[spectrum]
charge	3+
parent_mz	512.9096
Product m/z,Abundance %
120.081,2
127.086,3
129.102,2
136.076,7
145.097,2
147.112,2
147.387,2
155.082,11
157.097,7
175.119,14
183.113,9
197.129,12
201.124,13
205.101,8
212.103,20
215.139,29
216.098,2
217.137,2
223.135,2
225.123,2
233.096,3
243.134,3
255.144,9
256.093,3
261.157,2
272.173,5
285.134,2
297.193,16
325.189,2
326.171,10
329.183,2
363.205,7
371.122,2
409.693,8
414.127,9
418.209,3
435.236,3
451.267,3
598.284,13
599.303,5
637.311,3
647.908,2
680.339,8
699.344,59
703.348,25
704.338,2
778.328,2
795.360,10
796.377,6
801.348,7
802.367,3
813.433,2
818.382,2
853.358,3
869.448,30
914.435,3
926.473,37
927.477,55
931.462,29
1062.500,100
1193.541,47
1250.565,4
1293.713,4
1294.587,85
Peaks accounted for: {"175.119": "y1", "205.101": "internal TM-CO", "215.139": "a2", "223.135": "y3^2+", "225.123": "b2-H2O", "233.096": "internal TM", "243.134": "b2", "326.171": "b3-H2O", "409.693": "y6^2+", "703.348": "y5", "704.338": "y11^2+", "801.348": "y6-NH3", "818.382": "y6", "914.435": "y7-NH3", "931.462": "y7", "1062.500": "y8", "1193.541": "y9", "1294.587": "y10"}
Candidates:
#1 ELTMMIDEENRR 99%
PTMs: none
Precursor mass error: -0.2 ppm
Share of listed intensity explained: 48%
Cleavages seen: 9 of 11
Source protein: Eukaryotic translation initiation factor 4 gamma 3 isoform X1 (LOC113495640, A0A7E5VPR5)
Protein positions: 1130-1141
Measured neutral mass: 1535.707 Da
Order not shown by the fragments: N10-R11

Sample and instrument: Species listed for the study: Spodoptera frugiperda and Trichoplusia ni. Digestion was done with trypsin. The software merged each recognised isotope cluster into one peak at charge 1.